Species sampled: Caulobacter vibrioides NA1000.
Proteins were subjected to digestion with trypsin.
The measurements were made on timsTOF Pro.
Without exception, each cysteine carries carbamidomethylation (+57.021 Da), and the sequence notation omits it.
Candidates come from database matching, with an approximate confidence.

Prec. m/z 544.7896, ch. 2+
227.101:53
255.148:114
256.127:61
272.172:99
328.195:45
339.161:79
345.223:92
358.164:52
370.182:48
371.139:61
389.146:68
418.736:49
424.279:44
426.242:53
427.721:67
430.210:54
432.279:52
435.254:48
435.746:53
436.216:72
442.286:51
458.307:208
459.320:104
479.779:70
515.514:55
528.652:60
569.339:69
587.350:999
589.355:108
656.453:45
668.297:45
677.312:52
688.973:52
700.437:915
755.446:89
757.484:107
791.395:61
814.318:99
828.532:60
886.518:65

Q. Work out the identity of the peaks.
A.
- y3-NH3, 328.195
- y3, 345.223
- b3-H2O, 371.139
- b3, 389.146
- y7-NH3^2+, 435.254
- y4, 458.307
- y5-H2O, 569.339
- y5, 587.350
- y6, 700.437
- y7, 886.518

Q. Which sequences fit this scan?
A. DSWLEILGR [99%]

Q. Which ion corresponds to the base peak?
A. Peak m/z 587.350 -> y5: the last 5 residues (EILGR), charge 1+.

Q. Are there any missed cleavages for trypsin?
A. No, none.

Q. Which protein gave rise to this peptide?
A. Type I restriction-modification system restriction subunit (CCNA_00659, A0A0H3C5A5), residues 251 to 259.

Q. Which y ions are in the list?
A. y3, y4, y5, y6 and y7.